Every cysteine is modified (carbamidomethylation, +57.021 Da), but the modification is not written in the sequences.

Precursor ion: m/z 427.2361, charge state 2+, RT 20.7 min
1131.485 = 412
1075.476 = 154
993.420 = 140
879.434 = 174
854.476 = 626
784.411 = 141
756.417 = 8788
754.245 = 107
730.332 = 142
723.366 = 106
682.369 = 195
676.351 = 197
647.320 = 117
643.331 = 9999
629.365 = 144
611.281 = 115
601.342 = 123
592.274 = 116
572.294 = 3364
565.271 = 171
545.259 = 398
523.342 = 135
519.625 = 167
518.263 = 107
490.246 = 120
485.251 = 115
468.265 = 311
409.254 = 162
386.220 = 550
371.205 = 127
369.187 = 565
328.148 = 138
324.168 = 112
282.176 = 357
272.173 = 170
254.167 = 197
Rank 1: PLAWNPR, high
Modified residues: none
Molecular formula: C40H60N12O9
Matched intensity: 83%
Bonds covered: 5 of 6
Source protein: Contactin-associated protein 1 (Cntnap1, O54991)
Measured neutral mass: 852.458 Da
Cleavage: one end was not made by the enzyme
Order taken from the database: P6-R7
Peak annotations: y5 643.331, y6 756.417, y4 572.294, y3-NH3 369.187, y3 386.220, b4 468.265, b5-NH3 565.271, y2 272.173, internal LAWN 485.251

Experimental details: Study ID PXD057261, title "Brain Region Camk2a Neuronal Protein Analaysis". The sample is from Mus musculus. Recorded for this sample: extract: BONCAT-labelled protein enrichment (DBCO beads). Proteolytic enzyme: trypsin. MS used: timsTOF Pro.